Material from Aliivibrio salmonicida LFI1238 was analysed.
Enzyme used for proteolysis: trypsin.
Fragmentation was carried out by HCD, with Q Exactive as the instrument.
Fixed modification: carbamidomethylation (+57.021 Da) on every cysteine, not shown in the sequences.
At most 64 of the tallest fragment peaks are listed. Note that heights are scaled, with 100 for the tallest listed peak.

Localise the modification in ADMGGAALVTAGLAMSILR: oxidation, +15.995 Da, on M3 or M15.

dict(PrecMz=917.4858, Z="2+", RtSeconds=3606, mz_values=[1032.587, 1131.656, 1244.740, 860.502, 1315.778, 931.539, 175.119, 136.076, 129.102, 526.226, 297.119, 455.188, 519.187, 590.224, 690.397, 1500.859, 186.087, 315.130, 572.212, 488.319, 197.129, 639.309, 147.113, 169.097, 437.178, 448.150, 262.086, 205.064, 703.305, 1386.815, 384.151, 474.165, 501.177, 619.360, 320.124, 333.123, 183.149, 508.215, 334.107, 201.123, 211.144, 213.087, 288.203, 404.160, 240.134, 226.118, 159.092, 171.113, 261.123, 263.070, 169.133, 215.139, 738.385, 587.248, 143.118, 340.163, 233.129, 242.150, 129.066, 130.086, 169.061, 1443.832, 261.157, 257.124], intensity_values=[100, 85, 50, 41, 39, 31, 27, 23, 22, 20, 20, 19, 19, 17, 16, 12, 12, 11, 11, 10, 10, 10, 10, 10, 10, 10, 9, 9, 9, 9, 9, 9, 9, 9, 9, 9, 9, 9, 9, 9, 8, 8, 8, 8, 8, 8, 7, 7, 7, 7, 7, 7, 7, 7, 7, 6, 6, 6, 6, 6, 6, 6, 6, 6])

The answer is M3, corresponding to ADM[+15.9949]GGAALVTAGLAMSILR. The evidence from y10 at 1032.587, y11 at 1131.656 and y12 at 1244.740 fits M3 and not M15.

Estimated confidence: firm, 99%
Fragment matches:
1032.587 y10
1131.656 y11
1244.740 y12
860.502 y8
1315.778 y13
931.539 y9
175.119 y1
526.226 b7-CH4SO
455.188 b6-CH4SO
519.187 b6
590.224 b7
690.397 y6
1500.859 y16
186.087 internal GGA
572.212 b7-H2O
488.319 y4
639.309 b8-CH4SO
448.150 b5
262.086 internal M[+15.9949]GG
205.064 internal M[+15.9949]G
703.305 b8
1386.815 y14
384.151 b5-CH4SO
501.177 b6-H2O
619.360 y5
333.123 internal M[+15.9949]GGA
334.107 b3
201.123 internal VT
288.203 y2
171.113 internal GL
263.070 internal DM[+15.9949]
143.118 internal GL-CO
242.150 internal AGL
129.066 internal GA
169.061 b2-H2O
1443.832 y15
257.124 internal GGAA